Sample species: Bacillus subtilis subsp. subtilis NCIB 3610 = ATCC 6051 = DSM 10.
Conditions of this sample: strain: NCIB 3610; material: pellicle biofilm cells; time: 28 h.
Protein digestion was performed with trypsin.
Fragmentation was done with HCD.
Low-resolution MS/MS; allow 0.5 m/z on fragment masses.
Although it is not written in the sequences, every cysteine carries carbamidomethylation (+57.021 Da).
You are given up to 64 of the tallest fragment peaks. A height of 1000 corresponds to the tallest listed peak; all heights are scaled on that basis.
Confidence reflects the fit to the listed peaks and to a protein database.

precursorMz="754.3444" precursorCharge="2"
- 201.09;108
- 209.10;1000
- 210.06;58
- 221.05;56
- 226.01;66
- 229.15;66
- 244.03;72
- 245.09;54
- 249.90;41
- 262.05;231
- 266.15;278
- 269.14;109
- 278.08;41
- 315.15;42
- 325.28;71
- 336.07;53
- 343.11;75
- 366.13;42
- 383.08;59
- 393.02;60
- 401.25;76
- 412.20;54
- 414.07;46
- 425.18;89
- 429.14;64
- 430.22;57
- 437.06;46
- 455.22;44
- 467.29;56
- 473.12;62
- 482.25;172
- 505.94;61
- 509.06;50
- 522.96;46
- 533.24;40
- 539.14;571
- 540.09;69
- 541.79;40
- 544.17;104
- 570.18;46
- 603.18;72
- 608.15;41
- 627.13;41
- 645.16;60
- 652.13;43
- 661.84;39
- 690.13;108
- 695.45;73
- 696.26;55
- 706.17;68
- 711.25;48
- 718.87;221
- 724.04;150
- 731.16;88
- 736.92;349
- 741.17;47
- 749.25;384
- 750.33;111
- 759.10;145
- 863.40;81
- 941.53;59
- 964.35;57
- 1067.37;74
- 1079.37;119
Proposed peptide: AHGYDTNPIGGYDK
Estimated confidence: 99%
Molecular formula: C66H94N18O23
Monoisotopic mass: 1506.6739 Da
Mass error: +0.2 ppm
Matched intensity: 58%
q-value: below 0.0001
Protein match: Putative NAD(P)H nitroreductase YdgI (ydgI, P96707)
Position in protein: 152-165
Taxon: Bacillus subtilis
Ions assigned:
ion	m/z
b2	209.10
y2-H2O	244.03
y2	262.05
b3	266.15
a4	401.25
y3	425.18
b4	429.14
y4	482.25
y5	539.14
y5 isotope	540.09
b5	544.17
b6-H2O	627.13
b6	645.16
y13^2	718.87
b7-H2O	741.17
y7	749.25
y7 isotope	750.33
b7	759.10
y8	863.40
y9	964.35
y10	1079.37